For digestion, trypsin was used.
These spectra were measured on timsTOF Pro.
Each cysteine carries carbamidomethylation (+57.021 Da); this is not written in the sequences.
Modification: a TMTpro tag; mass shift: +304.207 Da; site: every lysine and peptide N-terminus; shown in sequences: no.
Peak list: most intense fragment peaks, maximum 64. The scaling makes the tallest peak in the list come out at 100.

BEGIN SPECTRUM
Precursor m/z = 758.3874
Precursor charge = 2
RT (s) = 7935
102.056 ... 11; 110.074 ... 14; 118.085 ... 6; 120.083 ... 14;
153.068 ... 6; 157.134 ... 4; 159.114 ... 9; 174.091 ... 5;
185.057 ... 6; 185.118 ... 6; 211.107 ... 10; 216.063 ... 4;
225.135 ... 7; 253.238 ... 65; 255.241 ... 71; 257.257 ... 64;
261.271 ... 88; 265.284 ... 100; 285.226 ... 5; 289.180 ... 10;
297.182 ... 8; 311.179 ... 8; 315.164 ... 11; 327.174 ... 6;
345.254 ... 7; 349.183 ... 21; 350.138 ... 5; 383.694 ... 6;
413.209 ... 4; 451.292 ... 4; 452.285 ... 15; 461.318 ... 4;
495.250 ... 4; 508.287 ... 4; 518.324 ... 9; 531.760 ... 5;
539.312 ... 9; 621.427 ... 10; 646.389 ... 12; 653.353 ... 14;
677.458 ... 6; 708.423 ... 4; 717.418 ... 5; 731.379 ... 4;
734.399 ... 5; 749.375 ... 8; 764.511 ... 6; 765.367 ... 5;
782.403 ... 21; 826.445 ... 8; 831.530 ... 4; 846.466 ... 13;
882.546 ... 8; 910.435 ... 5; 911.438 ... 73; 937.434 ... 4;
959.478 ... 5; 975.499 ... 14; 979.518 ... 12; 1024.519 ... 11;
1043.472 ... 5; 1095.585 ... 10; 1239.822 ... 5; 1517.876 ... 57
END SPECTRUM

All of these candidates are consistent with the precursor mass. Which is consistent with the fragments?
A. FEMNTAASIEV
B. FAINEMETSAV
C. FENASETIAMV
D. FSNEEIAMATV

Answer: D

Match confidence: 0.99
Identified fragments:
  911.44 b(5)
  782.40 b(4)
  452.29 b(1)
  120.08 imm F
  653.35 b(3)
  102.06 imm E
  1024.52 b(6)
  1095.59 b(7)
  539.31 b(2)
  749.38 precursor-H2O++
  118.09 y(1)
  765.37 b(4)-NH3